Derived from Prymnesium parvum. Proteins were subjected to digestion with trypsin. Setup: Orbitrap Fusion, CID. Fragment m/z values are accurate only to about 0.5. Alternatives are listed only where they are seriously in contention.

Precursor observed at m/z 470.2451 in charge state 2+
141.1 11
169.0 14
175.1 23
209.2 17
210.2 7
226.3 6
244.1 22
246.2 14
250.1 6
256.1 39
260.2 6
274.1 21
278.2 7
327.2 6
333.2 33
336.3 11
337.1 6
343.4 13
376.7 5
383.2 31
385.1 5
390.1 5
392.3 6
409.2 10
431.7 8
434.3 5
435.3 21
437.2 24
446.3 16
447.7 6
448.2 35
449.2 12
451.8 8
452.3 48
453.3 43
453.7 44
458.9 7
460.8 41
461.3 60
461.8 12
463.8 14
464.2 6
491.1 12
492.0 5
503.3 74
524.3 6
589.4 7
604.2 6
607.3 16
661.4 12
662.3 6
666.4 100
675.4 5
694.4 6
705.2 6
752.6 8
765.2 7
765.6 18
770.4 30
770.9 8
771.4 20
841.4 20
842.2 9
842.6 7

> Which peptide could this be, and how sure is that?
SSVYGLSAR
Probability: 0.99

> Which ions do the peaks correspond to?
b2 or y1 = 175.1, y2 or a3 = 246.2, b3-H2O = 256.1, b3 = 274.1, y3 = 333.2, y7^2 = 383.2, a4 = 409.2, b4 = 437.2, y4 = 446.3, precursor-H2O^2 = 461.3, y5 = 503.3, b6-H2O = 589.4, b6 = 607.3, y6 = 666.4, b7 = 694.4

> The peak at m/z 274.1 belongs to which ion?
Identity of m/z 274.1: b3 - the first 3 residues (SSV), charge 1+.

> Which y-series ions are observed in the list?
y3, y4, y5, y6 and y7.